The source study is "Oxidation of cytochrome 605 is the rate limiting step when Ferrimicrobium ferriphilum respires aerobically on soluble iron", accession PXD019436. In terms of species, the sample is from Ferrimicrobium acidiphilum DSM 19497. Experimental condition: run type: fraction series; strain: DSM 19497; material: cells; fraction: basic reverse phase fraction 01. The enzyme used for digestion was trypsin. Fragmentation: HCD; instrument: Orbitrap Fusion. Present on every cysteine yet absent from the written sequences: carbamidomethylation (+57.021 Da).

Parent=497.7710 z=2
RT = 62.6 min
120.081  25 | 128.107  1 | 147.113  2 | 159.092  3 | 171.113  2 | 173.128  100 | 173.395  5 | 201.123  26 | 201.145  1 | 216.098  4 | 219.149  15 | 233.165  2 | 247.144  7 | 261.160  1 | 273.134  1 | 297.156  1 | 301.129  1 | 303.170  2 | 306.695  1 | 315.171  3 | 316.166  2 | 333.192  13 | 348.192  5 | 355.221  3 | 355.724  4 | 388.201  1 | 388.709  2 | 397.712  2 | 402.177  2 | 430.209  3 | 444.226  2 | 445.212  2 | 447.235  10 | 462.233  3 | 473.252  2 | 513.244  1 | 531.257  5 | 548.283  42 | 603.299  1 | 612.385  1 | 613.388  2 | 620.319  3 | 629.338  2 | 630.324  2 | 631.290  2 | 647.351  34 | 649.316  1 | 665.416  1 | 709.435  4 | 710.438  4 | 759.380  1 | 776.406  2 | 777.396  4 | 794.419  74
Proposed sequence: SLFVTNWK (confidence 0.99)
Mods: none; Elemental formula: C48H71N11O12; Precursor mass error: -0.9 ppm; Matched intensity: 89%; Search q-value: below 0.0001; Organism: Ferrimicrobium acidiphilum; Order taken from the database: S1-L2
Explained peaks:
120.081  25 <imm. F> | 128.107  1 <unassigned> | 147.113  2 <y1> | 159.092  3 <imm. W> | 171.113  2 <unassigned> | 173.128  100 <a2> | 173.395  5 <unassigned> | 201.123  26 <b2> | 201.145  1 <unassigned> | 216.098  4 <int(TN)> | 219.149  15 <int(FV-CO)> | 233.165  2 <int(LF-CO)> | 247.144  7 <int(FV)> | 261.160  1 <int(LF)> | 273.134  1 <int(NW-CO)> | 297.156  1 <unassigned> | 301.129  1 <int(NW)> | 303.170  2 <unassigned> | 306.695  1 <unassigned> | 315.171  3 <y5-H2O 2+> | 316.166  2 <y2-NH3> | 333.192  13 <y2> | 348.192  5 <b3> | 355.221  3 <unassigned> | 355.724  4 <unassigned> | 388.201  1 <unassigned> | 388.709  2 <y6-H2O 2+> | 397.712  2 <y6 2+> | 402.177  2 <int(TNW)> | 430.209  3 <y3-NH3> | 444.226  2 <unassigned> | 445.212  2 <unassigned> | 447.235  10 <y3> | 462.233  3 <int(FVTN)> | 473.252  2 <unassigned> | 513.244  1 <unassigned> | 531.257  5 <y4-NH3> | 548.283  42 <y4> | 603.299  1 <unassigned> | 612.385  1 <unassigned> | 613.388  2 <unassigned> | 620.319  3 <unassigned> | 629.338  2 <y5-H2O> | 630.324  2 <y5-NH3> | 631.290  2 <unassigned> | 647.351  34 <y5> | 649.316  1 <unassigned> | 665.416  1 <unassigned> | 709.435  4 <unassigned> | 710.438  4 <unassigned> | 759.380  1 <unassigned> | 776.406  2 <y6-H2O> | 777.396  4 <y6-NH3> | 794.419  74 <y6>